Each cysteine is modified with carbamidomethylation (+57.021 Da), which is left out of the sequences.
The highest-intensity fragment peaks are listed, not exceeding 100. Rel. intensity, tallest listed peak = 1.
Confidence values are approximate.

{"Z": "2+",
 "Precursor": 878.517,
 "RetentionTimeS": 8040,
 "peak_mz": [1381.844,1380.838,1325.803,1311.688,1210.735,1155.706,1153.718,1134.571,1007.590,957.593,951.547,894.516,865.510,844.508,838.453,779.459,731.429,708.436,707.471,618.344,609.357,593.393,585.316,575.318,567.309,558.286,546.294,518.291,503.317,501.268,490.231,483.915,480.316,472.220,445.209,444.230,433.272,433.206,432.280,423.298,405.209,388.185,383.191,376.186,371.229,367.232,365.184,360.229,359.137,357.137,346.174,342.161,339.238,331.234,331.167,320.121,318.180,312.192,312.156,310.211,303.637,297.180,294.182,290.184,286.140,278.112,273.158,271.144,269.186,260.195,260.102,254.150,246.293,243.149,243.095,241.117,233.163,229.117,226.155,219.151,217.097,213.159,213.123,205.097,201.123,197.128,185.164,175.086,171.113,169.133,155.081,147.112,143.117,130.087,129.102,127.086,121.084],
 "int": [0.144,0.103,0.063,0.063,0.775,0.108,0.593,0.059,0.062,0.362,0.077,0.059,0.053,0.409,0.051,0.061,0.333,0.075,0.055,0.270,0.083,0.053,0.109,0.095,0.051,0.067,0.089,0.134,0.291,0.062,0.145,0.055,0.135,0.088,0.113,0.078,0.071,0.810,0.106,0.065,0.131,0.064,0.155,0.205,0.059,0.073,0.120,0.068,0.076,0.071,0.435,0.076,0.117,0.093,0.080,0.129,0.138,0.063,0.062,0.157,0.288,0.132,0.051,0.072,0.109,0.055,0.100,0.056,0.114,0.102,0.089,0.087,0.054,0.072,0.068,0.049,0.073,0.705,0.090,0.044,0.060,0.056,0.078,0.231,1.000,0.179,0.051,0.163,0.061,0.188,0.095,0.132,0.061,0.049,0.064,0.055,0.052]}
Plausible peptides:
* DIFGLGPVLLLDATALK [very high, 99%]
Elemental formula: C83H138N18O23
Bond coverage: 14 of 16
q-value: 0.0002
Residues the ladder does not order: D1-I2, P7-V8
Assigned peaks: 127.09 = internal-GP-CO; 129.10 = y1-H2O; 130.09 = y1-NH3; 143.12 = internal-GL-CO; 147.11 = y1; 155.08 = internal-GP; 169.13 = internal-PV-CO; 171.11 = internal-GL; 185.16 = internal-VL-CO; 197.13 = internal-PV; 201.12 = a2; 205.10 = internal-FG; 213.16 = internal-VL; 229.12 = b2; 254.15 = internal-GPV; 260.20 = y2; 310.21 = internal-PVL; 318.18 = internal-IFG; 331.23 = y3; 367.23 = internal-LGPV; 376.19 = b3; 405.21 = a4; 423.30 = internal-PVLL; 432.28 = y4; 433.21 = b4; 503.32 = y5; 546.29 = b5; 618.34 = y6; 731.43 = y7; 844.51 = y8; 894.52 = b9-H2O; 957.59 = y9; 1007.59 = b10-H2O; 1153.72 = y11; 1210.74 = y12; 1380.84 = y14; 1381.84 = y14 13C

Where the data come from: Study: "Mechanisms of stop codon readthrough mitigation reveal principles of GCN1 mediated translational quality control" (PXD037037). Species listed for the study: Caenorhabditis elegans and Homo sapiens. Cleaved with trypsin. The instrument in this experiment was Q Exactive HF; ions were fragmented by HCD.